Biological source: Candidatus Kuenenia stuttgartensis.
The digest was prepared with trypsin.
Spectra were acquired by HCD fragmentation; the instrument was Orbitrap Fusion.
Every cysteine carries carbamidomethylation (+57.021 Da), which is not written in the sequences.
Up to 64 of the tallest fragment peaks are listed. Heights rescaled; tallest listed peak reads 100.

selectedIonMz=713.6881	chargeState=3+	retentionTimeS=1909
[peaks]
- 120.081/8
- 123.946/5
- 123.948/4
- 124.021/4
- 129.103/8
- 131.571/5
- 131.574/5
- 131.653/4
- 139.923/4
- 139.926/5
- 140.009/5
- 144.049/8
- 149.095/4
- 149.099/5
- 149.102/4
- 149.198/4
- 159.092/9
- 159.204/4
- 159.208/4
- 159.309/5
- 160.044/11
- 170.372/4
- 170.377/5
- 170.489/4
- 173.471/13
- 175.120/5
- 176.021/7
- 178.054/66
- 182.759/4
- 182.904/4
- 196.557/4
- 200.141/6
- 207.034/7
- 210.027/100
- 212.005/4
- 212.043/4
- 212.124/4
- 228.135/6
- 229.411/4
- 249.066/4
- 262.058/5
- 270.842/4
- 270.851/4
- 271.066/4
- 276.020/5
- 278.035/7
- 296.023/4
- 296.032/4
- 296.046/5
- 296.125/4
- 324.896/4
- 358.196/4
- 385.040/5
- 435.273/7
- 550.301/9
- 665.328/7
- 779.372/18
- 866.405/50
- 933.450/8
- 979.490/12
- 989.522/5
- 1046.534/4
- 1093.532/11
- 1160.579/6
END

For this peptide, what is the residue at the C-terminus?
Arginine, i.e. R.

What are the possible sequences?
FKDLWENLNISNDDFIR
Est. probability: 0.99

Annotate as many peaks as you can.
120.081 = Imm-F, 159.092 = Imm-W, 175.120 = y1, 435.273 = y3, 550.301 = y4, 665.328 = y5, 779.372 = y6, 866.405 = y7, 933.450 = b7, 979.490 = y8, 1046.534 = b8, 1093.532 = y9, 1160.579 = b9